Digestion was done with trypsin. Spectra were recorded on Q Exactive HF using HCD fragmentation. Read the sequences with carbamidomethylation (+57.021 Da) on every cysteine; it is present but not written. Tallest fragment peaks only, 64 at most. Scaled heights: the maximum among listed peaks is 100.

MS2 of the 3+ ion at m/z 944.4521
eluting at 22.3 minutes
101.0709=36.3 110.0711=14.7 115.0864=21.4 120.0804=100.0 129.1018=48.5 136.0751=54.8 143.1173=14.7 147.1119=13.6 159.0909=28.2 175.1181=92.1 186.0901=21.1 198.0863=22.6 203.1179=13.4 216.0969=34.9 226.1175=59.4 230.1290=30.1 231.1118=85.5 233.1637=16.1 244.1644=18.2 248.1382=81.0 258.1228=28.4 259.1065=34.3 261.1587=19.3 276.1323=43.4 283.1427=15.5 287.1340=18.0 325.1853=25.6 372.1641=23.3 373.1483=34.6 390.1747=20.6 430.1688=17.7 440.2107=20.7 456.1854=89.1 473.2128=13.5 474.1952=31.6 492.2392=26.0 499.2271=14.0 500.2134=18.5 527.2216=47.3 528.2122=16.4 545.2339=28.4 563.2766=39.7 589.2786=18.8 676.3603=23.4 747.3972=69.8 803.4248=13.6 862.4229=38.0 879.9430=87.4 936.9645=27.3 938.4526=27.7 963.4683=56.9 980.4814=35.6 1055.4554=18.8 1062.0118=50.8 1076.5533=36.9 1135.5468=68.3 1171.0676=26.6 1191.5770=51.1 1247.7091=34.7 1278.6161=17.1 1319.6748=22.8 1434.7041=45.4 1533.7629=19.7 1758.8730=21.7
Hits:
1. QFNTAFYSNPQVDKDLTDALATTDR [firm, 99%]
PTMs: none | Molecular formula: C123H187N33O44 | Error: -2.3 ppm | Explained intensity: 72% | Cleavages seen: 20 of 24 | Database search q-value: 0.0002 | Neutral mass: 2830.334 Da | Order not shown by the fragments: Q1-F2, P10-Q11, T22-D24
Identified fragments:
mz,ion
101.0709,a1
120.0804,Imm-F
136.0751,Imm-Y
175.1181,y1
198.0863,int(NT-H2O)
216.0969,int(NT)
226.1175,int(PQ)
248.1382,a2
258.1228,b2-H2O
259.1065,b2-NH3
276.1323,b2
287.1340,int(NTA)
325.1853,int(PQV)
372.1641,b3-H2O
373.1483,b3-NH3
390.1747,b3
440.2107,int(PQVD)
473.2128,b4-H2O
474.1952,b4-NH3
492.2392,y4
545.2339,b5-NH3
563.2766,y5
676.3603,y6
747.3972,y7
862.4229,y8
879.9430,y16(2+)
936.9645,y17(2+)
938.4526,precursor-H2O(3+)
963.4683,y9
980.4814,y18(2+)
1055.4554,b9-H2O
1062.0118,y19(2+)
1076.5533,y10
1135.5468,y20(2+)
1171.0676,y21(2+)
1191.5770,y11
1278.6161,y23(2+)
1319.6748,y12
1434.7041,y13
1533.7629,y14
1758.8730,y16